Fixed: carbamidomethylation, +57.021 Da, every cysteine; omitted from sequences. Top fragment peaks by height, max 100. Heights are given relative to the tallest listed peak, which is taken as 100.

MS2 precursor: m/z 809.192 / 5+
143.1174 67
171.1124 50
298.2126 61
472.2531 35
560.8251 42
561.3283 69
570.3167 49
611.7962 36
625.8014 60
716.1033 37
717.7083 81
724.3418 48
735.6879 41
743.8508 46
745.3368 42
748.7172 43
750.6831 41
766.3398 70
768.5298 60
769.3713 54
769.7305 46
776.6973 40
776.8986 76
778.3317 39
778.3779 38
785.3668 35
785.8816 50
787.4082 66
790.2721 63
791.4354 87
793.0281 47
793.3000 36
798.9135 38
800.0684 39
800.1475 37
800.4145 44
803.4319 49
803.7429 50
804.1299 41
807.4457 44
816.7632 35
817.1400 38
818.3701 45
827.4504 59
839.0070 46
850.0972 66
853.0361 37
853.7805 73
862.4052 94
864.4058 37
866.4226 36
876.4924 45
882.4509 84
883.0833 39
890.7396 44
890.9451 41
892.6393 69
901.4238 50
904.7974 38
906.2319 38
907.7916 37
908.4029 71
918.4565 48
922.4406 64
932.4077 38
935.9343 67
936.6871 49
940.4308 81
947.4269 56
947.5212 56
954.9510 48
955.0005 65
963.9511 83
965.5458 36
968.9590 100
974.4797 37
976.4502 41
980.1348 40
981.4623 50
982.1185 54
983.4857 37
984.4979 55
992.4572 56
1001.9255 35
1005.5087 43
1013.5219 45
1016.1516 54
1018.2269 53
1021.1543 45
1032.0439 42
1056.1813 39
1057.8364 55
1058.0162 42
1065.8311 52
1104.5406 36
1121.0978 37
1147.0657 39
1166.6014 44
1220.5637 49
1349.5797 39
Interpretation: VEFILSFIDHIAGDEDHTDGVVACAAGLIGDLCTAFGK(+8.01)
Conf.: outside chance
Other contenders: ELM(+15.99)AGREPKPEIHPCPSCCLAFSSQKFLSQHVER (outside chance)
Observed mass: 4040.924 Da
Peak assignments for the first candidate: 947.4269 b27+++, 901.4238 b16++, 976.4502 y9, 866.4226 y17++

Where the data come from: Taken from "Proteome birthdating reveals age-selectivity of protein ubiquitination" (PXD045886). Sample organism: Homo sapiens. Recorded for this sample: treatment: vehicle (DMSO). Cleavage enzyme: trypsin. MS2 spectra: HCD, acquired on Orbitrap Fusion Lumos.